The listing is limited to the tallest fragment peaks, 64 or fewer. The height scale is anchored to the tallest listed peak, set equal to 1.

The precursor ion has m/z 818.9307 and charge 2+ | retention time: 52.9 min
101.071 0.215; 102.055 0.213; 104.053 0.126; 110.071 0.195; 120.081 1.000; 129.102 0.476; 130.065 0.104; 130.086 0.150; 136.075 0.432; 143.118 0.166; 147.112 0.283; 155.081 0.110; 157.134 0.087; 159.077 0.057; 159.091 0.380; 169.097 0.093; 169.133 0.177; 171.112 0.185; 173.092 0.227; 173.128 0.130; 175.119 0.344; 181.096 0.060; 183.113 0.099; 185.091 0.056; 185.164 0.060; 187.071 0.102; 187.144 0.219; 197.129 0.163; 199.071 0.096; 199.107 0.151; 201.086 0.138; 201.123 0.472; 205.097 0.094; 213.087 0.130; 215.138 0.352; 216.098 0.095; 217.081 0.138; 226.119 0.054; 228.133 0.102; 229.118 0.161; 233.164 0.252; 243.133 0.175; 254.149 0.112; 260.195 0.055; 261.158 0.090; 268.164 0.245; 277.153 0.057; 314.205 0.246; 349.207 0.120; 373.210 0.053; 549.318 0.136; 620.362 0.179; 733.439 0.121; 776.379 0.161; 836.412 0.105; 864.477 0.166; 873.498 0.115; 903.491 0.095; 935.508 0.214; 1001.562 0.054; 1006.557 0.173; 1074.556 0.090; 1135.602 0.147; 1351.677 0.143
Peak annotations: 102.06 (immonium E) | 104.05 (immonium M) | 129.10 (y1-18) | 130.09 (y1-17) | 147.11 (y1) | 155.08 (b2-18) | 173.09 (b2) | 268.16 (b3-18) | 349.21 (y3) | 373.21 (b4) | 549.32 (y5) | 620.36 (y6) | 733.44 (y7) | 864.48 (y8) | 935.51 (y9) | 1006.56 (y10) | 1135.60 (y11) | 1351.68 (y13)
Proposed peptide: ATISEEAAMIASLTTK
Confidence: 99%
Mods: none | Chemical formula: C69H121N17O26S | Calculated monoisotopic mass: 1635.8389 Da | Precursor mass error: +4.8 ppm | Matched intensity: 29% | Backbone bonds with an ion: 12 of 15 | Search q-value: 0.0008 | Neutral mass: 1635.847 Da

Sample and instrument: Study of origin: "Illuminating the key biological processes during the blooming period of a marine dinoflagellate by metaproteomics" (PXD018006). organism=Prorocentrum donghaiense. Experimental condition: material: cells (field phytoplankton); setting: coastal sea, dinoflagellate bloom area; extract: tryptic peptides, high-pH reversed-phase fraction. The enzyme used for digestion was trypsin. Spectra from Q Exactive HF, fragmentation method HCD.